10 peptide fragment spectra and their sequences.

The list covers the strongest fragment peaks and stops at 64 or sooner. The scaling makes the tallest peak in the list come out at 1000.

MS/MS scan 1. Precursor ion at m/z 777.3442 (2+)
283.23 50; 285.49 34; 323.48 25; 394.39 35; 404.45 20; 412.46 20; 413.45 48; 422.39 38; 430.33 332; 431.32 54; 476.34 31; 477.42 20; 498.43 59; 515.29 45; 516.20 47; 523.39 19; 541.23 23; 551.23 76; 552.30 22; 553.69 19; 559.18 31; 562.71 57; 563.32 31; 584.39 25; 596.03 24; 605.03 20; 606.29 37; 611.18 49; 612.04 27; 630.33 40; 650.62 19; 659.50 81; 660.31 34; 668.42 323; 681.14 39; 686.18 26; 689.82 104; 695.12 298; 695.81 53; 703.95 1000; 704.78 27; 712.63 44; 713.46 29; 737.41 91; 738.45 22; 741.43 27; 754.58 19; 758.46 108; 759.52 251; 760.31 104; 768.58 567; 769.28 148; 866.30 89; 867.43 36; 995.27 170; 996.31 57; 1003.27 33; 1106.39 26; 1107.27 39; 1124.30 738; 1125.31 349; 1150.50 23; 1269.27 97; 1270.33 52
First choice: RKHEGEEEEPNAE
Estimated confidence: confident
Bond coverage: 8 of 12; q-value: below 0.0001; Measured neutral mass: 1552.674 Da
Peak identities:
  430.33 y(4)
  431.32 y(4) M+1
  541.23 y(5)-H2O
  551.23 b(4)
  552.30 b(4) M+1
  559.18 y(5)
  668.42 b(11) 2+
  703.95 b(12) 2+
  737.41 b(6)
  738.45 b(6) M+1
  768.58 parent-H2O 2+
  769.28 parent-NH3 2+
  866.30 b(7)
  867.43 b(7) M+1
  995.27 b(8)
  996.31 b(8) M+1
  1003.27 y(9)
  1106.39 b(9)-H2O
  1107.27 b(9)-NH3
  1124.30 b(9)
  1125.31 b(9) M+1
  1269.27 y(11)
  1270.33 y(11) M+1

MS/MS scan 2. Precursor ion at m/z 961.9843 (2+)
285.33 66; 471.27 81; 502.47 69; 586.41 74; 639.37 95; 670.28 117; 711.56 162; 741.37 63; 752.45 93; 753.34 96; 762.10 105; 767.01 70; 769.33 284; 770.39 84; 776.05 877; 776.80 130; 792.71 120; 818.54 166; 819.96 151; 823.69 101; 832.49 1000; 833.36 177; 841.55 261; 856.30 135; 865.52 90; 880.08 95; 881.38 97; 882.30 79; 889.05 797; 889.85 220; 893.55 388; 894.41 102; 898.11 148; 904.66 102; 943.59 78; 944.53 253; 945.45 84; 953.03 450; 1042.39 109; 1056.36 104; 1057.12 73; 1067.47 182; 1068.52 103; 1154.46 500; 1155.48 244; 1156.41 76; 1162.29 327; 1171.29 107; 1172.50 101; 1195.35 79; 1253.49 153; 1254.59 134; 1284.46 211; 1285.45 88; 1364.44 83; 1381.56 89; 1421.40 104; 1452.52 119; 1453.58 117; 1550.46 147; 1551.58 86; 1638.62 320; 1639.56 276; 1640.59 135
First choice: HFGEAQVSGEELHEILK
Estimated confidence: confident
Bond coverage: 14 of 16; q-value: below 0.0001; Measured neutral mass: 1921.954 Da
Peak identities:
  586.41 b(11) 2+
  639.37 y(5)
  670.28 b(6)
  741.37 a(7)
  752.45 y(6)
  769.33 b(7)
  770.39 b(7) M+1
  776.05 b(14) 2+
  819.96 y(15) 2+
  832.49 b(15) 2+
  856.30 b(8)
  881.38 y(7)
  889.05 b(16) 2+
  893.55 y(16) 2+
  953.03 parent-H2O 2+
  1042.39 b(10)
  1067.47 y(9)
  1068.52 y(9) M+1
  1154.46 y(10)
  1155.48 y(10) M+1
  1171.29 b(11)
  1253.49 y(11)
  1254.59 y(11) M+1
  1284.46 b(12)
  1285.45 b(12) M+1
  1381.56 y(12)
  1421.40 b(13)
  1452.52 y(13)
  1453.58 y(13) M+1
  1550.46 b(14)
  1551.58 b(14) M+1
  1638.62 y(15)
  1639.56 y(15) M+1

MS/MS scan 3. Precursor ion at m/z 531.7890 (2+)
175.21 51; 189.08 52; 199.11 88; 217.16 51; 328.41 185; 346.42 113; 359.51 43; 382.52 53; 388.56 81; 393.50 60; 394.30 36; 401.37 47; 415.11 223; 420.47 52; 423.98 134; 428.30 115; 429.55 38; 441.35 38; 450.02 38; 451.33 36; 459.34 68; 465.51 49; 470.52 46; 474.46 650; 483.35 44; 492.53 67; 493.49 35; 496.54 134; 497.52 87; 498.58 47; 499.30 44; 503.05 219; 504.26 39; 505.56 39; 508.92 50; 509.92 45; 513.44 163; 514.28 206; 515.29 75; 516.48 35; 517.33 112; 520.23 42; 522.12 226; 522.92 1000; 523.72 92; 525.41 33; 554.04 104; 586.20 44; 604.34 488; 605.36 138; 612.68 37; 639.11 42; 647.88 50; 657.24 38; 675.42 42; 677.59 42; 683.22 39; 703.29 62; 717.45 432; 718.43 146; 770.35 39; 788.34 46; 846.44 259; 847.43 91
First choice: DTELSELKK
Estimated confidence: confident
Bond coverage: 7 of 8; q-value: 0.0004; Measured neutral mass: 1061.563 Da
Peak identities:
  189.08 a(2)
  199.11 b(2)-H2O
  217.16 b(2)
  423.98 y(7) 2+
  459.34 b(4)
  474.46 y(8) 2+
  499.30 y(4)-H2O
  517.33 y(4)
  522.92 parent-H2O 2+
  604.34 y(5)
  605.36 y(5) M+1
  657.24 b(6)-H2O
  675.42 b(6)
  717.45 y(6)
  718.43 y(6) M+1
  770.35 b(7)-H2O
  788.34 b(7)
  846.44 y(7)
  847.43 y(7) M+1

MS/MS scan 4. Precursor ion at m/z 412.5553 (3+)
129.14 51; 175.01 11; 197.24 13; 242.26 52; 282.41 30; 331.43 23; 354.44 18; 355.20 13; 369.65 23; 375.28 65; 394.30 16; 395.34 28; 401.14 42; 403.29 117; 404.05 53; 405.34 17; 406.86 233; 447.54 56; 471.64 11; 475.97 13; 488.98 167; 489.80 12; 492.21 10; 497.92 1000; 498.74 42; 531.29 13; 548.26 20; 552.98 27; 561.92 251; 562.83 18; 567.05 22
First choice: IKTNSEMTRR
Estimated confidence: confident
Bond coverage: 5 of 9; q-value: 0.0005; Measured neutral mass: 1234.644 Da
Peak identities:
  242.26 b(2)
  282.41 y(4) 2+
  331.43 y(2)
  406.86 parent-H2O 3+
  447.54 y(7) 2+
  488.98 y(8)-H2O 2+
  497.92 y(8) 2+
  552.98 y(9)-H2O 2+
  561.92 y(9) 2+

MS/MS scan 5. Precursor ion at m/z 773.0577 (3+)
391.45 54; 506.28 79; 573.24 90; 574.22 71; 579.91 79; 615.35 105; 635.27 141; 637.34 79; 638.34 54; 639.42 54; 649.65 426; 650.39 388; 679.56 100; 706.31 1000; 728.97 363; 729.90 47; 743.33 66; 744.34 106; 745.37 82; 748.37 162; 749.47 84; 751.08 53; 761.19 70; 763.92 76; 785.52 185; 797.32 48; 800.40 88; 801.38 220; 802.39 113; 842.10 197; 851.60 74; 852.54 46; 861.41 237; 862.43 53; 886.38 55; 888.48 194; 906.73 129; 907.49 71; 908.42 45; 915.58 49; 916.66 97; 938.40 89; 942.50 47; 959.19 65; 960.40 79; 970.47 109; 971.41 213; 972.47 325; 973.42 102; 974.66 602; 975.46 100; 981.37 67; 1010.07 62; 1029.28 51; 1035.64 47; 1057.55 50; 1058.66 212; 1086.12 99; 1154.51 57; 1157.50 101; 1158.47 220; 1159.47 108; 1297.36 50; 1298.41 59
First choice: NAGLMETQLAEAQVLLEEETK
Estimated confidence: confident
Bond coverage: 12 of 20; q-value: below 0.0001; Measured neutral mass: 2316.151 Da
Peak identities:
  579.91 b(11) 2+
  615.35 b(12) 2+
  635.27 y(5)
  679.56 b(13) 2+
  728.97 b(14) 2+
  748.37 y(6)
  749.47 y(6) M+1
  785.52 b(15) 2+
  801.38 y(14) 2+
  842.10 b(16) 2+
  851.60 y(15) 2+
  861.41 y(7)
  862.43 y(7) M+1
  942.50 y(8)-H2O
  960.40 y(8)
  971.41 b(18) 2+
  972.47 y(17)-H2O 2+
  981.37 y(17) 2+
  1035.64 b(19) 2+
  1057.55 y(19)-H2O 2+
  1086.12 b(20) 2+
  1158.47 b(11)
  1159.47 b(11) M+1

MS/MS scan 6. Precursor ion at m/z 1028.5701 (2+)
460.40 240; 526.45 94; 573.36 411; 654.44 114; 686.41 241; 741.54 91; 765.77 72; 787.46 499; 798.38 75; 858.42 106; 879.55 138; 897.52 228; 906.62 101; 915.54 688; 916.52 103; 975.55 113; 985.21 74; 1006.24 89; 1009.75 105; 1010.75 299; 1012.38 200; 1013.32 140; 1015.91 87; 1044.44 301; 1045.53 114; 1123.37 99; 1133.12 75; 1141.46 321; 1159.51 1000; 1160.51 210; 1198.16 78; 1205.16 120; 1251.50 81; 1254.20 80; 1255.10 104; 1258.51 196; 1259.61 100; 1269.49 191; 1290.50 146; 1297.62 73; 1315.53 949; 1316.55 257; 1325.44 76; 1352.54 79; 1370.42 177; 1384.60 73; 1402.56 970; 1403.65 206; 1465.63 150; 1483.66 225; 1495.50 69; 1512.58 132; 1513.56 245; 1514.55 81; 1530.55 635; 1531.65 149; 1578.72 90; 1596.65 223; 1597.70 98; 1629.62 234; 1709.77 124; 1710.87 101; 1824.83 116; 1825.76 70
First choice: ILSLVQSGVDEGATLLLDGR
Estimated confidence: confident
Bond coverage: 15 of 19; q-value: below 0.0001; Measured neutral mass: 2055.126 Da
Peak identities:
  526.45 b(5)
  573.36 y(5)
  654.44 b(6)
  686.41 y(6)
  741.54 b(7)
  765.77 y(15) 2+
  787.46 y(7)
  798.38 b(8)
  858.42 y(8)
  879.55 b(9)-H2O
  897.52 b(9)
  915.54 y(9) or y(18) 2+
  1012.38 b(10)
  1013.32 b(10) M+1
  1044.44 y(10)
  1045.53 y(10) M+1
  1123.37 b(11)-H2O
  1141.46 b(11)
  1159.51 y(11)
  1160.51 y(11) M+1
  1251.50 b(13)-H2O
  1258.51 y(12)
  1259.61 y(12) M+1
  1269.49 b(13)
  1297.62 y(13)-H2O
  1315.53 y(13)
  1316.55 y(13) M+1
  1352.54 b(14)-H2O
  1370.42 b(14)
  1384.60 y(14)-H2O
  1402.56 y(14)
  1403.65 y(14) M+1
  1465.63 b(15)-H2O
  1483.66 b(15)
  1512.58 y(15)-H2O
  1513.56 y(15)-NH3
  1514.55 y(15)-NH3 M+1
  1530.55 y(15)
  1531.65 y(15) M+1
  1578.72 b(16)-H2O
  1596.65 b(16)
  1597.70 b(16) M+1
  1629.62 y(16)
  1709.77 b(17)
  1710.87 b(17) M+1
  1824.83 b(18)
  1825.76 b(18) M+1

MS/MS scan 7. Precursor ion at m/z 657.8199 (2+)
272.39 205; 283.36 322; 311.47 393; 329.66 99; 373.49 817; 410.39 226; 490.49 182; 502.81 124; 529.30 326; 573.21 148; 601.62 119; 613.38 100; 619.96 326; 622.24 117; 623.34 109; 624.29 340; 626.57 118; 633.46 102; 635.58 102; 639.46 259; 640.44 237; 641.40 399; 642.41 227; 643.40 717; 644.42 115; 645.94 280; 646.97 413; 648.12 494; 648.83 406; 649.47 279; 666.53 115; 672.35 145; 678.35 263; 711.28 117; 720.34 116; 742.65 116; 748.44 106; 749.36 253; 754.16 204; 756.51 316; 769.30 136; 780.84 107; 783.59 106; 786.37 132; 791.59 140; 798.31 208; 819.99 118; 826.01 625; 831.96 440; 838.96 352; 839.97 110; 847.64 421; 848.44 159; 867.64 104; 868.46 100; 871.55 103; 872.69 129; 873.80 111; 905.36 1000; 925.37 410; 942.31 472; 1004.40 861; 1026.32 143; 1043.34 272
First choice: FYVC(+45.99)LNGVTPR
Estimated confidence: confident
Bond coverage: 7 of 10; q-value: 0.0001; Measured neutral mass: 1313.625 Da
Peak identities:
  272.39 y(2)
  410.39 b(3)
  502.81 y(9) 2+
  529.30 y(5)
  643.40 y(6)
  644.42 y(6) M+1
  648.83 parent-H2O 2+
  672.35 b(5)
  756.51 y(7)
  769.30 b(6)-NH3
  786.37 b(6)
  905.36 y(8)
  942.31 b(8)
  1004.40 y(9)
  1043.34 b(9)

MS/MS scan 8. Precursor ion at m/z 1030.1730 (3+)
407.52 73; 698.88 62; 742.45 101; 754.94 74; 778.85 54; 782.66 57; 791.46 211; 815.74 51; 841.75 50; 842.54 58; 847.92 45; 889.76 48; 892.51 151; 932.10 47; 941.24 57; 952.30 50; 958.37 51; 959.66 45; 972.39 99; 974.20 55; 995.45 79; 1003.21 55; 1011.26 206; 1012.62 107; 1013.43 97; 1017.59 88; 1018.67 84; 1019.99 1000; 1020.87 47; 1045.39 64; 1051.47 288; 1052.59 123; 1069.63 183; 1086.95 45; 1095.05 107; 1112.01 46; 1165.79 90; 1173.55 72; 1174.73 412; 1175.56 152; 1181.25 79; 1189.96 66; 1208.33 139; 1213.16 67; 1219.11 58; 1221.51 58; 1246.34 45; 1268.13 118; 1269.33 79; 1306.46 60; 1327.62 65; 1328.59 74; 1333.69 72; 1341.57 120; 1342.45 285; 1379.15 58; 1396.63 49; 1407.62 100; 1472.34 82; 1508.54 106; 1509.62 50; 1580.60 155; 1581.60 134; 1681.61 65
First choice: KLIDEIC(+45.99)QIAAYTPSSTYSQYIM(+15.99)PYK
Estimated confidence: probable
Bond coverage: 9 of 25; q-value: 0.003; Measured neutral mass: 3087.497 Da
Peak identities:
  698.88 y(11) 2+
  742.45 y(12) 2+
  754.94 b(13) 2+
  972.39 b(8)-NH3
  1045.39 y(8)
  1173.55 b(10)
  1208.33 y(9)
  1268.13 b(22) 2+
  1341.57 b(23) 2+
  1396.63 y(11)
  1407.62 b(12)
  1508.54 b(13)
  1509.62 b(13) M+1
  1580.60 y(13)
  1581.60 y(13) M+1
  1681.61 y(14)

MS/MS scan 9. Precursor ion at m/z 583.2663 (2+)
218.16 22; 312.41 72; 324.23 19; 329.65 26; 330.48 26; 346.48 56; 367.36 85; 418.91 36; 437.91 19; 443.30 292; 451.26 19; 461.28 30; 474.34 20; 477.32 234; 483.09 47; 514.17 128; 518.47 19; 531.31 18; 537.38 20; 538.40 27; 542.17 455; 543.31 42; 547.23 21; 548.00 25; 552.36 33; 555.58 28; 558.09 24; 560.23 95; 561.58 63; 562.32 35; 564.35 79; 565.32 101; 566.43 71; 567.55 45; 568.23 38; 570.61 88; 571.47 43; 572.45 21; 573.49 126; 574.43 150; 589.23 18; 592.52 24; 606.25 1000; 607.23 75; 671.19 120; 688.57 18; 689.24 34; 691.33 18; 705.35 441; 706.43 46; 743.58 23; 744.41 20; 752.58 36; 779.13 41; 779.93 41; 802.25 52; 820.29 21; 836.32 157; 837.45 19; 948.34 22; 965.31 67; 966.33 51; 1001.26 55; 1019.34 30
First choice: EAEMVEMQAK
Estimated confidence: confident
Bond coverage: 7 of 9; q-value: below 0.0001; Measured neutral mass: 1164.518 Da
Peak identities:
  218.16 y(2)
  443.30 b(4)-H2O
  461.28 b(4)
  477.32 y(4)
  542.17 b(5)-H2O
  543.31 b(5)-H2O M+1
  560.23 b(5)
  574.43 parent-H2O 2+
  606.25 y(5)
  607.23 y(5) M+1
  671.19 b(6)-H2O
  689.24 b(6)
  705.35 y(6)
  706.43 y(6) M+1
  802.25 b(7)-H2O
  820.29 b(7)
  836.32 y(7)
  837.45 y(7) M+1
  965.31 y(8)
  966.33 y(8) M+1
  1001.26 b(9)-H2O

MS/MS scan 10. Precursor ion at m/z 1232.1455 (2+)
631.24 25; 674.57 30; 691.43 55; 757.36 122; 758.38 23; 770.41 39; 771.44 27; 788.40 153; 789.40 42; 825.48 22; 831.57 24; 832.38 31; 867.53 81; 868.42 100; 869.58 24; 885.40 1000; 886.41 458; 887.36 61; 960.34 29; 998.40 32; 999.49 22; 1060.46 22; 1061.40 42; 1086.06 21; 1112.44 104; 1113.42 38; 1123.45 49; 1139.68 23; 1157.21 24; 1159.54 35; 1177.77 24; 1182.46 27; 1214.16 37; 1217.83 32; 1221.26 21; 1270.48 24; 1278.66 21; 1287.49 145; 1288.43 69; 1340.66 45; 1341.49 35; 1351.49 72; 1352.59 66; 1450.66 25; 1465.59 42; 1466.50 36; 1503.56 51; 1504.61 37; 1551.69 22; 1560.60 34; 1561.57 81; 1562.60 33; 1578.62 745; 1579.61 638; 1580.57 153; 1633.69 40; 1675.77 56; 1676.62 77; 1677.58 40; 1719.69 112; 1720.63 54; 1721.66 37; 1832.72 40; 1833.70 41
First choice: YKPLEISEYIDNIPPPSVNFK
Estimated confidence: confident
Bond coverage: 9 of 20; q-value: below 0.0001; Measured neutral mass: 2462.276 Da
Peak identities:
  631.24 b(5)
  691.43 y(6)
  770.41 y(7)-H2O
  788.40 y(7)
  789.40 y(7) M+1
  867.53 y(8)-H2O
  868.42 y(8)-NH3
  869.58 y(8)-NH3 M+1
  885.40 y(8)
  886.41 y(8) M+1
  960.34 b(8)
  998.40 y(9)
  999.49 y(9) M+1
  1112.44 y(10)
  1113.42 y(10) M+1
  1123.45 b(9)
  1340.66 y(12)
  1341.49 y(12) M+1
  1351.49 b(11)
  1352.59 b(11) M+1
  1465.59 b(12)
  1466.50 b(12) M+1
  1503.56 y(13)
  1504.61 y(13) M+1
  1560.60 b(13)-H2O
  1561.57 b(13)-NH3
  1562.60 b(13)-NH3 M+1
  1578.62 b(13)
  1579.61 b(13) M+1
  1675.77 b(14)
  1719.69 y(15)
  1720.63 y(15) M+1
  1832.72 y(16)
  1833.70 y(16) M+1

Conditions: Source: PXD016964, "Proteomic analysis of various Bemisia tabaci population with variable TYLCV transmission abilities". Derived from Bemisia tabaci. Sample details: material: whole adult insects; medium: cotton seedlings. The digest was prepared with trypsin. Acquired on LTQ Orbitrap Velos. MS2 resolution: low (0.5 m/z tolerance).